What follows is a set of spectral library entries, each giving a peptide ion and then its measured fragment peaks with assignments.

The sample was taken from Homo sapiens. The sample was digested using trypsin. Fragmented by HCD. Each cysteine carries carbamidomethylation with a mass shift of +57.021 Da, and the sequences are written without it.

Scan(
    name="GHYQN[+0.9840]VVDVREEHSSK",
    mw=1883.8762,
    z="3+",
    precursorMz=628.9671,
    productMz=[101.071, 110.072, 122.072, 129.102, 130.086, 136.075, 143.082, 147.113, 150.066, 167.092, 175.119, 178.061, 181.097, 186.123, 187.107, 195.088, 204.134, 213.087, 216.134, 234.145, 240.098, 241.081, 244.166, 258.108, 261.155, 292.129, 318.177, 321.177, 327.130, 340.140, 355.124, 358.150, 369.071, 387.080, 477.244, 486.251, 490.197, 518.185, 518.298, 558.246, 566.755, 567.252, 568.346, 575.262, 575.763, 617.288, 619.776, 632.337, 634.333, 642.830, 651.318, 700.340, 702.245, 755.366, 755.862, 764.371, 795.400, 845.903, 870.454, 879.365, 910.443, 914.399, 971.494, 1399.671],
    ab=[6, 20, 8, 47, 12, 17, 16, 25, 8, 25, 6, 29, 8, 5, 6, 100, 8, 12, 6, 14, 5, 10, 10, 9, 9, 8, 20, 13, 9, 7, 19, 23, 5, 6, 13, 67, 5, 7, 5, 5, 12, 20, 5, 18, 55, 9, 5, 11, 5, 18, 5, 14, 5, 5, 14, 8, 11, 23, 6, 6, 6, 11, 9, 5],
    annotation=["Q immonium", "H immonium", "", "y1-H2O+", "y1-NH3+", "Y immonium", "", "y1+", "", "a2+", "", "", "", "", "", "b2+", "", "", "y2-H2O+", "y2+", "", "", "", "", "", "int(YQ)", "", "y3+", "", "b3-H2O+", "", "b3+", "", "", "y8-H2O++", "y8++", "", "", "", "", "", "", "", "", "", "", "", "", "", "y11++", "", "y12++", "", "y13-H2O++", "y13-NH3++", "y13++", "", "y14++", "", "", "", "b8+", "y8+", "y12+"]
)
Confidence in the match: firm

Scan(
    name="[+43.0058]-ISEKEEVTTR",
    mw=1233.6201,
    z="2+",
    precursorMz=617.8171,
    productMz=[129.102, 141.066, 147.113, 157.097, 173.128, 175.119, 183.113, 189.087, 201.123, 217.081, 226.118, 234.123, 240.134, 244.128, 258.144, 259.139, 260.196, 276.166, 312.155, 327.165, 345.175, 355.160, 360.186, 371.227, 377.213, 387.187, 389.238, 390.198, 423.220, 431.734, 474.218, 476.281, 487.250, 488.306, 489.267, 496.255, 512.755, 530.766, 539.771, 544.764, 587.308, 596.313, 600.295, 605.324, 609.303, 613.280, 673.358, 702.329, 716.355, 718.395, 730.865, 734.366, 786.379, 795.388, 847.436, 862.461, 873.914, 919.438, 948.487, 991.503, 1060.530, 1061.516, 1078.535, 1134.523],
    ab=[100, 4, 5, 19, 3, 16, 4, 7, 8, 7, 10, 4, 21, 12, 6, 3, 5, 5, 5, 5, 5, 4, 4, 3, 16, 3, 3, 4, 7, 32, 5, 24, 8, 3, 3, 8, 4, 6, 45, 3, 9, 34, 3, 45, 10, 3, 3, 3, 9, 6, 3, 97, 4, 5, 3, 53, 3, 4, 7, 24, 4, 4, 44, 3],
    annotation=["a1+", "", "", "b1+", "int(VT-CO)", "y1+", "int(VT-H2O)", "int(SE-CO)", "int(VT)", "int(SE)", "b2-H2O+", "", "int(EK-H2O)", "b2+", "int(EK)", "y2-NH3+", "", "y2+", "", "", "a3+", "b3-H2O+", "y3-NH3+", "", "y3+", "int(EKE)", "", "", "y7-NH3++", "y7++", "int(SEKE)", "y4+", "y8-H2O++", "", "", "y8++", "", "", "y9++", "", "y5-H2O+", "", "", "y5+", "prec-NH3++", "b5-NH3+", "", "", "y6-H2O+", "", "", "y6+", "", "", "", "y7+", "", "", "", "y8+", "", "y9-NH3+", "y9+", ""]
)
Confidence in the match: firm

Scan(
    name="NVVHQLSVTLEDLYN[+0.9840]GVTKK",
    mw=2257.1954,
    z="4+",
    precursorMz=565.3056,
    productMz=[101.071, 102.055, 104.053, 110.072, 120.081, 127.087, 129.102, 130.086, 136.076, 141.102, 147.113, 159.113, 169.097, 171.112, 173.129, 175.119, 185.165, 186.124, 187.144, 199.180, 201.123, 214.118, 215.139, 217.133, 229.118, 230.149, 233.165, 237.135, 243.133, 245.077, 245.128, 261.160, 354.693, 358.162, 365.191, 376.254, 405.719, 459.202, 474.267, 532.347, 547.305, 578.303, 584.290, 628.338, 629.363, 635.300, 640.846, 647.372, 656.365, 691.375, 691.864, 702.400, 708.376, 747.415, 760.413, 778.416, 810.434, 845.914, 859.491, 902.460, 916.506, 923.523, 1038.545, 1167.588],
    ab=[12, 17, 13, 23, 76, 22, 55, 12, 100, 23, 24, 12, 17, 15, 11, 27, 14, 89, 48, 12, 37, 20, 32, 13, 13, 15, 17, 16, 13, 12, 12, 10, 16, 20, 11, 15, 11, 10, 17, 34, 12, 10, 11, 10, 11, 18, 13, 72, 10, 20, 11, 11, 33, 13, 19, 11, 57, 18, 9, 13, 11, 13, 27, 17],
    annotation=["Q immonium", "E immonium", "", "H immonium", "", "", "y1-H2O+", "y1-NH3+", "Y immonium", "", "y1+", "y4+++", "", "", "int(LS-CO)", "", "", "a2+", "int(TL-CO)", "", "int(LS)", "b2+", "int(TL)", "", "int(DL)", "int(TK)", "", "int(VH)", "int(LE)", "int(ED)", "", "", "", "int(LED)", "int(VHQ)", "y3+", "y7++", "", "", "y5+", "", "b5+", "y10++", "", "y6-H2O+", "", "y11++", "y6+", "", "", "", "", "", "", "b7-H2O+", "b7+", "y7+", "", "", "", "", "y8+", "y9+", "y10+"]
)
Confidence in the match: firm